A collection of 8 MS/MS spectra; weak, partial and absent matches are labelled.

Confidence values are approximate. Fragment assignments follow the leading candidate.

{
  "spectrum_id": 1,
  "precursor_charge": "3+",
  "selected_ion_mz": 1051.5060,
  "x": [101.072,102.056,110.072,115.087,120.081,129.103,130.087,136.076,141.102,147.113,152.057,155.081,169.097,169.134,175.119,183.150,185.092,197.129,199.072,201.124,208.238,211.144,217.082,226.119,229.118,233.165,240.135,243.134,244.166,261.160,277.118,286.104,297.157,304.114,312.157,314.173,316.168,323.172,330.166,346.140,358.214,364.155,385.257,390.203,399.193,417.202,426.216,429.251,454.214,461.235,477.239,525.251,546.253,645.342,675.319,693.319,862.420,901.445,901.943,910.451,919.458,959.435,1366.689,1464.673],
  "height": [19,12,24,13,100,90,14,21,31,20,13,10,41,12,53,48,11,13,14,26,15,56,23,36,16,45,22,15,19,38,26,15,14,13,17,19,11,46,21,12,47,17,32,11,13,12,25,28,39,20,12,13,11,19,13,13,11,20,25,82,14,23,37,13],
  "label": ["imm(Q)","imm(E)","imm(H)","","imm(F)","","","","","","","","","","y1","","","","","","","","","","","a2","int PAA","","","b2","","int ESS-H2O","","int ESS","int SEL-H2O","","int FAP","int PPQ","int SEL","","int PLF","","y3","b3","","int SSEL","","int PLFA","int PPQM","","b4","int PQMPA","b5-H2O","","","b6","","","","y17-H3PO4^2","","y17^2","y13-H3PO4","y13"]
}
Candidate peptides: {"LFESSELPLFAPPQMPAATSNHSFS(+79.97)PIR as its M+1 isotope": "about even", "LFESSELPLFAPPQMPAATSNHS(+79.97)FSPIR as its M+1 isotope": "less likely", "LFESSELPLFAPPQMPAATS(+79.97)NHSFSPIR as its M+1 isotope": "less likely", "LFESSELPLFAPPQMPAAT(+79.97)SNHSFSPIR as its M+1 isotope": "less likely"}

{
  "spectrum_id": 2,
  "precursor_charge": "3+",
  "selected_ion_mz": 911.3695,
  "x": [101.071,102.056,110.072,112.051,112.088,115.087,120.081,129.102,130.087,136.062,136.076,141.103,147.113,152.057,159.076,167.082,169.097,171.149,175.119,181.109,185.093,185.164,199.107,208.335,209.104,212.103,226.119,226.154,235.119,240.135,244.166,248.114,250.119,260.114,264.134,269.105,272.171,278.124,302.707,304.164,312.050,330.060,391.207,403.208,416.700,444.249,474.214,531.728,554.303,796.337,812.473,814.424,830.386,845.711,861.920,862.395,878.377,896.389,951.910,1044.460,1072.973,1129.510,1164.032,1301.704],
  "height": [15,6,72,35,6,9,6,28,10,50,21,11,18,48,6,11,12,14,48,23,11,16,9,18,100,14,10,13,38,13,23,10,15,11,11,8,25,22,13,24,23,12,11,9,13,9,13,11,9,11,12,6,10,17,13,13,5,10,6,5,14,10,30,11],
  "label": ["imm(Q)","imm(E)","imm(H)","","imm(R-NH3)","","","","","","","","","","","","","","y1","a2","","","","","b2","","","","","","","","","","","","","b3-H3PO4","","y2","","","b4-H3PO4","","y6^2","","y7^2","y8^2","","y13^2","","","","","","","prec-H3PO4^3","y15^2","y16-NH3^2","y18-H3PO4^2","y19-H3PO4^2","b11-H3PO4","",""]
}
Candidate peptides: {"HAS(+79.97)IGS(+79.97)VQSISPTEDDDRENEER as its M+1 isotope": "highly likely"}

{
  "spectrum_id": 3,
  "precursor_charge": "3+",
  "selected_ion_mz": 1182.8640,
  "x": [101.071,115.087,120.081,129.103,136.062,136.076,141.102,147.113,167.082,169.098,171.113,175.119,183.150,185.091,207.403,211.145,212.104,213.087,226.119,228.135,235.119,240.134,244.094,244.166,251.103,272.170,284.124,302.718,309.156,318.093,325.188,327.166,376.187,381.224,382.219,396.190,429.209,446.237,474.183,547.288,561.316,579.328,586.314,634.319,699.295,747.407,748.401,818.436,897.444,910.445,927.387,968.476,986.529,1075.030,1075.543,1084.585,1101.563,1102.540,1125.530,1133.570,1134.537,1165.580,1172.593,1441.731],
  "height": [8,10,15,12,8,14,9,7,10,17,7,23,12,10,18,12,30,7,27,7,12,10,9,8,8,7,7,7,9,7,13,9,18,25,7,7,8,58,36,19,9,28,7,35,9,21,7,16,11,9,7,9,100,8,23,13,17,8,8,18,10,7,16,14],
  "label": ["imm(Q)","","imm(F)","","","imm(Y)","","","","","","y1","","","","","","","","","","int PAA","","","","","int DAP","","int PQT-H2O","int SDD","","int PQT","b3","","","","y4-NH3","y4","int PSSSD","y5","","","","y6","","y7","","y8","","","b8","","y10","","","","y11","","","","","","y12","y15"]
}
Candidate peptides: {"LFDYSDDAPIPSSSDPQTS(+79.97)PTAADPAALSTPSSR as its M+2 isotope": "about even", "LFDYSDDAPIPSSS(+79.97)DPQTSPTAADPAALSTPSSR as its M+2 isotope": "less likely", "LFDYSDDAPIPS(+79.97)SSDPQTSPTAADPAALSTPSSR as its M+2 isotope": "less likely", "LFDYSDDAPIPSSSDPQT(+79.97)SPTAADPAALSTPSSR as its M+2 isotope": "less likely"}

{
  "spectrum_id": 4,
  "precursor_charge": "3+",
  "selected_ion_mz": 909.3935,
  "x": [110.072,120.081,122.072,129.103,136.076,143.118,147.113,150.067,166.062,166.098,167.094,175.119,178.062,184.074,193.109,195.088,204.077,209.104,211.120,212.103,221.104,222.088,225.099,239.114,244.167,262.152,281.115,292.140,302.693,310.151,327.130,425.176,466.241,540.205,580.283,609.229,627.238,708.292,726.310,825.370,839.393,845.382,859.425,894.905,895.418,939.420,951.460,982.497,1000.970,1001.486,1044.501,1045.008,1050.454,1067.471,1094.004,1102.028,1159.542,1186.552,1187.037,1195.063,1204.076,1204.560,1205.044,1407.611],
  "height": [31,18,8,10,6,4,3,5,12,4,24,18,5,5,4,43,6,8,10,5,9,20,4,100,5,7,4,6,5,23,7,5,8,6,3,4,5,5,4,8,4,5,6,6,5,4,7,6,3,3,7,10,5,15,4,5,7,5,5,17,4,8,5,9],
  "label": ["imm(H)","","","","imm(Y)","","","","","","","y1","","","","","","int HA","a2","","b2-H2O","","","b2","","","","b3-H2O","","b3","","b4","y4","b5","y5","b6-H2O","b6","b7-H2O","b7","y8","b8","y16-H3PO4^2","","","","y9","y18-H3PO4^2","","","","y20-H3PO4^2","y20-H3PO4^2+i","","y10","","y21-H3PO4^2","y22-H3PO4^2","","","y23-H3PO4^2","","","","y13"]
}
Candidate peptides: {"THADDSVLVGRS(+79.97)PQDQNGGMNGAYR as its M+1 isotope": "almost certain"}

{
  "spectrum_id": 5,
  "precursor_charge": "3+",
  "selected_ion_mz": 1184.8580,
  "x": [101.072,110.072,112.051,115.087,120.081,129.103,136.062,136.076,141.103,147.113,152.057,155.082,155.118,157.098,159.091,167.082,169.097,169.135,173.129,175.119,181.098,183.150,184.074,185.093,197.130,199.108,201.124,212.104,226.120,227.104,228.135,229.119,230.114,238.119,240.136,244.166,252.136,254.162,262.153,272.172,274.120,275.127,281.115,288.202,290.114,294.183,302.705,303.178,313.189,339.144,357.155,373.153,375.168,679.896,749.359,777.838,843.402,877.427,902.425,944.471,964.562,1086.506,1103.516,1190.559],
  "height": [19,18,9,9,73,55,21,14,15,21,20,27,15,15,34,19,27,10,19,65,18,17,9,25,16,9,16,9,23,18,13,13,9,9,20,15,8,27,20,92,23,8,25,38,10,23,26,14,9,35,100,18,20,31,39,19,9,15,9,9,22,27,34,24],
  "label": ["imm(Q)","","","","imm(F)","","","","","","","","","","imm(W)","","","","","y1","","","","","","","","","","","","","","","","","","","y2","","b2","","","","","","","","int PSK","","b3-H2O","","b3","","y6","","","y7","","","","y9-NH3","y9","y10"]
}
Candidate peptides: {"WSTVPGFGSSSTPSKQPSM(+15.99)ES(+79.97)VSPEQPNFESR as its M+2 isotope": "about even", "WSTVPGFGSSSTPSKQPS(+79.97)M(+15.99)ESVSPEQPNFESR as its M+2 isotope": "less likely", "WSTVPGFGSSST(+79.97)PSKQPSM(+15.99)ESVSPEQPNFESR as its M+2 isotope": "less likely", "WSTVPGFGSSSTPSKQPSM(+15.99)ESVS(+79.97)PEQPNFESR as its M+2 isotope": "less likely"}

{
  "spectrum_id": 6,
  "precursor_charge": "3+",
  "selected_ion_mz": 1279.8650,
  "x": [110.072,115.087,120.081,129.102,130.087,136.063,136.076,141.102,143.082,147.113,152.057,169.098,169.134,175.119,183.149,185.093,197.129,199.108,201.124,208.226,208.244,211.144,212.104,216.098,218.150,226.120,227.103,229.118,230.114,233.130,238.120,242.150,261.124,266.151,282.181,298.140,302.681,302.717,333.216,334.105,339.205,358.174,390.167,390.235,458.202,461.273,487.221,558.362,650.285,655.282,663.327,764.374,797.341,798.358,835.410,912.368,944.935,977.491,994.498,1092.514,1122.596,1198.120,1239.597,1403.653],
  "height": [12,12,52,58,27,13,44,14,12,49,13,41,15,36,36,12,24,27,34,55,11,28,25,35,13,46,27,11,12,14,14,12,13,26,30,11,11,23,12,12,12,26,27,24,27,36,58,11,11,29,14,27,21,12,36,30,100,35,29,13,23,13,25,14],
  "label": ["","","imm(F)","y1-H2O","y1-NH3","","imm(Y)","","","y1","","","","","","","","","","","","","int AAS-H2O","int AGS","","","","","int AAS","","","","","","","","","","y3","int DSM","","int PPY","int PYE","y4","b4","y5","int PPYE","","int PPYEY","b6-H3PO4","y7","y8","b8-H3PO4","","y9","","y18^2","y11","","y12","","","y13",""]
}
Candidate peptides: {"DRADS(+79.97)QAASSMADSMDLDPPYEYFDAAATSDAGSVK as its M+2 isotope": "about even", "DRADSQAAS(+79.97)SMADSMDLDPPYEYFDAAATSDAGSVK as its M+2 isotope": "less likely", "DRADSQAASS(+79.97)MADSMDLDPPYEYFDAAATSDAGSVK as its M+2 isotope": "less likely", "DRADSQAASSMADS(+79.97)MDLDPPYEYFDAAATSDAGSVK as its M+2 isotope": "less likely"}

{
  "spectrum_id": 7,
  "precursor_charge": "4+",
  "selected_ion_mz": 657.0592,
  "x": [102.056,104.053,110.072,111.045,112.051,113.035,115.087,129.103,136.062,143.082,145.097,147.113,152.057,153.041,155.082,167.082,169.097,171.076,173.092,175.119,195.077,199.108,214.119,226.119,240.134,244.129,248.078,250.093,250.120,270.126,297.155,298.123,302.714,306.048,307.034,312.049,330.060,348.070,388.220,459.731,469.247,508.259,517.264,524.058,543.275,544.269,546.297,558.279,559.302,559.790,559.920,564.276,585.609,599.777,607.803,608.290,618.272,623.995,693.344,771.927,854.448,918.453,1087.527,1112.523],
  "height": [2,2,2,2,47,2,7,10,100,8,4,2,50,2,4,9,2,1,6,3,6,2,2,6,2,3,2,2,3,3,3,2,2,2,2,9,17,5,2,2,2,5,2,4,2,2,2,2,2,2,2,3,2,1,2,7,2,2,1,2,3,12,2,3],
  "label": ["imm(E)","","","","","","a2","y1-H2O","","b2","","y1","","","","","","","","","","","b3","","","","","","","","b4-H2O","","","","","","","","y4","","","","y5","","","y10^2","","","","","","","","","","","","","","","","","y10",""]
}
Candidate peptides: {"AAATAATAS(+79.97)PTEKPSTPKTEDEGPSK as its M+2 isotope": "about even", "AAATAATASPTEKPST(+79.97)PKTEDEGPSK as its M+2 isotope": "less likely", "AAATAATASPTEKPS(+79.97)TPKTEDEGPSK as its M+2 isotope": "less likely"}

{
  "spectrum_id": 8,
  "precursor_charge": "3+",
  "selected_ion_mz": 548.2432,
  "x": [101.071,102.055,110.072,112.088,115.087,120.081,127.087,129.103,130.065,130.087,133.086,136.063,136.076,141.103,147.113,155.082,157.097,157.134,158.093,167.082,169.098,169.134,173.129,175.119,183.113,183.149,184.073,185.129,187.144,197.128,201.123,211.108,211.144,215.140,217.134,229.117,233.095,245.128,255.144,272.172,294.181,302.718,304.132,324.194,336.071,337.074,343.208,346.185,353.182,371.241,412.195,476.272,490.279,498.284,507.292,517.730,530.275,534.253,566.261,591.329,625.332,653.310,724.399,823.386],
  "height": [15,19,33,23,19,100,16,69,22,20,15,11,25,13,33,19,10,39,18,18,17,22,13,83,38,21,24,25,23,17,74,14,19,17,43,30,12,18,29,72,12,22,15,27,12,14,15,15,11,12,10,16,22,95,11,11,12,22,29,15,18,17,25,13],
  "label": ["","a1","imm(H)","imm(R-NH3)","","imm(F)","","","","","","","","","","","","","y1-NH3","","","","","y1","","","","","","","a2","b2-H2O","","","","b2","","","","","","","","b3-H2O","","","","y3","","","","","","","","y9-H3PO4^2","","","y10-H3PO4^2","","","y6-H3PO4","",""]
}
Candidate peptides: {"EVLAPFSM(+15.99)S(+79.97)HTNGR as its M+1 isotope": "less likely", "EVLAPFSM(+15.99)SHT(+79.97)NGR as its M+1 isotope": "less likely"}

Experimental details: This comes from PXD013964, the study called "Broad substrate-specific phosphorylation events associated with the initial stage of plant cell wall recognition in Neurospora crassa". The biological material was derived from Neurospora crassa. For digestion, trypsin was used. MS/MS acquired on Q Exactive.